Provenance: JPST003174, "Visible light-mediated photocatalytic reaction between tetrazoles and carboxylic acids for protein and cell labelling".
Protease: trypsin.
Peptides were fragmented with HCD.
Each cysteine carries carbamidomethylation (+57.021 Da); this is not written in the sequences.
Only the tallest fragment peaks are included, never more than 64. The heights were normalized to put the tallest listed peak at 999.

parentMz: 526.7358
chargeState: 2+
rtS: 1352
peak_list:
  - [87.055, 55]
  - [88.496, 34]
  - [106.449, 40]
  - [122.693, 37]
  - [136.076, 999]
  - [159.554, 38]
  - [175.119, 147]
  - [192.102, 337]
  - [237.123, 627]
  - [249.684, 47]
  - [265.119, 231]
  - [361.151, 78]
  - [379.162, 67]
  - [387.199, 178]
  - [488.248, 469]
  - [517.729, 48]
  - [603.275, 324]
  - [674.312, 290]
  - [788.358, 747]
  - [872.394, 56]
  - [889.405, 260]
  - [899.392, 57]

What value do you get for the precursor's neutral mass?
1051.457 Da, calculated as (m/z − 1.00728) × 2.

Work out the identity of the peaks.
175.119 → y(1)+
387.199 → y(3)+
488.248 → y(4)+
603.275 → y(5)+
674.312 → y(6)+
788.358 → y(7)+
889.405 → y(8)+
265.119 → b(2)+
379.162 → b(3)+
361.151 → b(3)-H2O+
237.123 → a(2)+
517.729 → precursor-H2O++
87.055 → imm N
136.076 → imm Y

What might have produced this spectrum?
YTNAN[Deamidated]TPDR
Probability correct: 99%